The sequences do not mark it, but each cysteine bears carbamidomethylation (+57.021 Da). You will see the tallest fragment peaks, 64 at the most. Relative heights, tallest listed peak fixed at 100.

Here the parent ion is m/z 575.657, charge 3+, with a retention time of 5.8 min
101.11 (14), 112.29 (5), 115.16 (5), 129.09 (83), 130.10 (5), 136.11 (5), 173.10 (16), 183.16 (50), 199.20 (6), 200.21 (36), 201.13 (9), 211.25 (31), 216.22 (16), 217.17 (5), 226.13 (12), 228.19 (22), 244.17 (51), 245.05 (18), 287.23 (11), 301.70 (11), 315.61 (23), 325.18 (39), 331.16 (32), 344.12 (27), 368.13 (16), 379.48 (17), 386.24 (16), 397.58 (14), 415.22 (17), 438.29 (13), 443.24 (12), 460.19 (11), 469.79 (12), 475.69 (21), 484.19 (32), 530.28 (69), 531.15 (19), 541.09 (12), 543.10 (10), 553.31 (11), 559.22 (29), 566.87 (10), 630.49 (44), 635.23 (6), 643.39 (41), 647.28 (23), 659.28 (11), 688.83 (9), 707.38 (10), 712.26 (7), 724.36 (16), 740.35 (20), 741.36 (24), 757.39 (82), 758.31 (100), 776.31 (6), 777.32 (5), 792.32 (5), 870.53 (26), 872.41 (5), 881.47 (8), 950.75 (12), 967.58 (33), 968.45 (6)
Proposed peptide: SKDEVAQPLNLSAKPK
Reliability: almost certain
Mods: none
Matched intensity: 54%
Bond coverage: 12 of 15
Observed mass: 1723.949 Da
Order taken from the database: S1-K2, A13-K14, P15-K16
Marked peaks: {"758.31": "b7", "129.09": "y1-H2O", "757.39": "y7", "530.28": "y5", "244.17": "y2", "643.39": "y6", "967.58": "y9", "484.19": "y9++", "331.16": "b3", "559.22": "b5", "870.53": "y8", "741.36": "b14++ or b7-NH3", "315.61": "b6++", "740.35": "b7-H2O", "531.15": "y5 M+1", "379.48": "y7++ or b7++", "216.22": "b2", "226.13": "y2-H2O", "443.24": "y4", "460.19": "b4", "688.83": "y13-H2O++", "199.20": "b2-NH3"}

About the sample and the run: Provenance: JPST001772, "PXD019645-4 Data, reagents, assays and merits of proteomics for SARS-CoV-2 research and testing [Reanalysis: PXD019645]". Protease for the digest: trypsin. The measurements were made on Orbitrap Fusion Lumos. Low-resolution MS/MS; allow 0.5 m/z on fragment masses.